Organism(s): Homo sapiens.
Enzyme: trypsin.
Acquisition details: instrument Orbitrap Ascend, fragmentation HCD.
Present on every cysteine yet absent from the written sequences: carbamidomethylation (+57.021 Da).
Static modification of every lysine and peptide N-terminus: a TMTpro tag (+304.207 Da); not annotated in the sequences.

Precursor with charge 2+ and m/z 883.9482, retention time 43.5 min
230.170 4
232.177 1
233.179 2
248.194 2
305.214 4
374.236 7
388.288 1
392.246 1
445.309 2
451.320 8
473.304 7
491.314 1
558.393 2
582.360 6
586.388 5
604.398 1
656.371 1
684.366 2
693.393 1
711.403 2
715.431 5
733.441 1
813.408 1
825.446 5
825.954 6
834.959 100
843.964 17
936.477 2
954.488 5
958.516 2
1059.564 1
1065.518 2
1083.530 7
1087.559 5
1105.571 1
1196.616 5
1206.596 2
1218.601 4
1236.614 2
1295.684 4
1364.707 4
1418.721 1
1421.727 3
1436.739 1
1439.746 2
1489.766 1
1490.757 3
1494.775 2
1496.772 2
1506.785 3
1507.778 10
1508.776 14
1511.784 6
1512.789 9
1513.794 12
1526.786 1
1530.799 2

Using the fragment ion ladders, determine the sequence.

At charge 2+, a precursor m/z of 883.9482 gives a neutral mass of 1765.882 Da.

y ladder, starting at 19.018 for water plus a proton, read from the C-terminus:
y1 451.320: +432.302 = K(+304.21)
y2 582.360: +131.040 = M
y3 711.403: +129.043 = E
y4 825.446: +114.043 = N
y5 954.488: +129.042 = E
y6 1083.530: +129.042 = E
y7 1196.616: +113.086 = L/I
y8 1295.684: +99.068 = V
Mass difference, last y ion to MH+: 471.21 = S(+79.97) with the terminal +304.21

Here is the b series, read from the N-terminus and starting from a proton (1.007):
b? 684.366: +683.359 = a stretch of undetermined residues
b? 813.408: +129.042 = E

The matched peptide reads S[Phospho]VIEENEMK and has a calculated mass of 1765.882 Da. The mass differences alone cannot distinguish L from I.

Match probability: 0.99
Ion assignments: 451.320 (y(1)) | 582.360 (y(2)) | 711.403 (y(3)) | 825.446 (y(4)) | 954.488 (y(5)) | 1083.530 (y(6)) | 1196.616 (y(7)) | 1295.684 (y(8)) | 684.366 (b(3)) | 813.408 (b(4)) | 693.393 (y(3)-H2O) | 936.477 (y(5)-H2O) | 1065.518 (y(6)-H2O) | 473.304 (b(2)-H3PO4) | 586.388 (b(3)-H3PO4) | 715.431 (b(4)-H3PO4) | 958.516 (b(6)-H3PO4) | 1087.559 (b(7)-H3PO4) | 1218.601 (b(8)-H3PO4) | 656.371 (a(3)) | 834.959 (parent-H3PO4^2) | 305.214 (intact tag)